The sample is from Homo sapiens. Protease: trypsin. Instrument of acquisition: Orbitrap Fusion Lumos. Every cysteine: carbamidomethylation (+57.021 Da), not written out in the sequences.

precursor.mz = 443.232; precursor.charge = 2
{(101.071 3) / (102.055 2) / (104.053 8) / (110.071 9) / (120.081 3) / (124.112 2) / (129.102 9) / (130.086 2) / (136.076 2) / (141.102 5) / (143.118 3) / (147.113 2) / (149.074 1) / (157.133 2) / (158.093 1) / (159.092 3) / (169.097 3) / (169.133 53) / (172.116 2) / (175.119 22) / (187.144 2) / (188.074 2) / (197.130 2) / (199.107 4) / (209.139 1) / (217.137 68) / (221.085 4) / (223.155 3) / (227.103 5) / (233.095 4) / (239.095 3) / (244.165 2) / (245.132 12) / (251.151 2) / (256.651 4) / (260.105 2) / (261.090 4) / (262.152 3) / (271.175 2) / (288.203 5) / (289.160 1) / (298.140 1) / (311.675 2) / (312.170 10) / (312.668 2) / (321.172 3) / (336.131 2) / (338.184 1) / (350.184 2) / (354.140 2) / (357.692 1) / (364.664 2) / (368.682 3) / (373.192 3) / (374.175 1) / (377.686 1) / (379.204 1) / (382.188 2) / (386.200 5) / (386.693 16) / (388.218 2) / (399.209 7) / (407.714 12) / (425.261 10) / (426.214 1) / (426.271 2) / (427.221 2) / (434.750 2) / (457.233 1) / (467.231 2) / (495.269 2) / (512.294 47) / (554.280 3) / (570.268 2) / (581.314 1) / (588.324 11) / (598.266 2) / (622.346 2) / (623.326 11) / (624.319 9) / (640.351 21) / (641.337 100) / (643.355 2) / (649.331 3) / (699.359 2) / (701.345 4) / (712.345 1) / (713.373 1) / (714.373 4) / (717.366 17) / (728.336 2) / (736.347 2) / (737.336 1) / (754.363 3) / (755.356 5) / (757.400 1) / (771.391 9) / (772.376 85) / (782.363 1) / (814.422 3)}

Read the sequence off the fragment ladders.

Precursor m/z 443.232 at 2+ works out to 884.449 Da neutral mass.

y ions, from the C-terminus, starting at water plus a proton (19.018):
y1 175.119: +156.101 = R
y2 288.203: +113.084 = L/I
y3 425.261: +137.058 = H
y4 512.294: +87.033 = S
y5 641.337: +129.043 = E
y6 772.376: +131.039 = M
How far from the last y ion to MH+? 113.08 = L/I

b ions read from the N-terminal end; the starting point is a proton (1.007):
b2 245.132: +244.125 = a mass that would fit F + P, or L/I + M
b3 374.175: +129.043 = E
b5 598.266: +224.091 = a mass that would fit H + S
MH+ minus water minus the last b ion: 269.18 = a mass that would fit L/I + R

So the match is IMESHLR, and its mass works out to 884.454 Da. Caveat: nothing in these steps tells L from I.

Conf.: 0.99
Ion assignments: 641.34 y5, 772.38 y6, 217.14 a2, 512.29 y4, 175.12 y1, 386.69 y6++, 245.13 b2, 623.33 y5-H2O, 312.17 y5-H2O++, 425.26 y3, 110.07 Imm-H, 104.05 Imm-M, 288.20 y2, 755.36 y6-NH3, 256.65 y4++, 233.10 ME-CO internal, 261.09 ME internal, 754.36 y6-H2O, 321.17 y5++, 223.16 HL-CO internal, 354.14 ESH internal, 251.15 HL internal, 336.13 ESH-H2O internal, 271.18 y2-NH3, 598.27 b5, 102.06 Imm-E, 495.27 y4-NH3, 570.27 a5, 338.18 SHL internal, 377.69 y6-H2O++, 158.09 y1-NH3, 374.18 b3